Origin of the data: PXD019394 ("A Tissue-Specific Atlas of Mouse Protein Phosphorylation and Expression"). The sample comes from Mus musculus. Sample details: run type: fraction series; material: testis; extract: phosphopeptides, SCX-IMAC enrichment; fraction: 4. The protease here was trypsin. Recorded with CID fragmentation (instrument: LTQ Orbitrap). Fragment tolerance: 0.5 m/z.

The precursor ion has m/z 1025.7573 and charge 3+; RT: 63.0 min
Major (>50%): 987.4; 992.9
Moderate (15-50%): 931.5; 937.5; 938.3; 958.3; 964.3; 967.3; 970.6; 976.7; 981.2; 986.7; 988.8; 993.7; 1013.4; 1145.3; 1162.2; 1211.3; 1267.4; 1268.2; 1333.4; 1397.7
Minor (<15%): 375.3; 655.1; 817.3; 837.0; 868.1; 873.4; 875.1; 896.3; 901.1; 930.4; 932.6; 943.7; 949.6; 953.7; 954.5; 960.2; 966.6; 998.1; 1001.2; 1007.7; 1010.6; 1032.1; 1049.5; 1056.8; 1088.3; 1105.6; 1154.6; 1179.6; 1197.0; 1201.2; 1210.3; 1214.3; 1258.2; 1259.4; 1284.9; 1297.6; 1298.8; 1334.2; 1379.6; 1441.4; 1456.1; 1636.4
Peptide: MLHS[+79.9663]PSS[+79.9663]PSEHGLDLLDTTELNMEDF
Confidence: 0.50
Not ruled out: MLHSPS[+79.9663]S[+79.9663]PSEHGLDLLDTTELNMEDF 0.10; MLHS[+79.9663]PS[+79.9663]SPSEHGLDLLDTTELNMEDF 0.10; MLHS[+79.9663]PSSPS[+79.9663]EHGLDLLDTTELNMEDF 0.05
Assignments (best match): y5 or b12-H3PO4^2+ at 655.1 | b15^2+ at 875.1 | b16^2+ at 931.5 | y17-H2O^2+ at 987.4 | b17^2+ at 988.8 | prec-H3PO4^3+ at 992.9 | b20-H3PO4^2+ at 1105.6 | b20^2+ at 1154.6 | b21-H3PO4^2+ at 1162.2 | b21^2+ at 1211.3 | y10 at 1214.3 | b22^2+ at 1268.2 | b23-H3PO4^2+ at 1284.9 | b23^2+ or b11-NH3 at 1333.4 | b24^2+ at 1397.7 | b25^2+ at 1456.1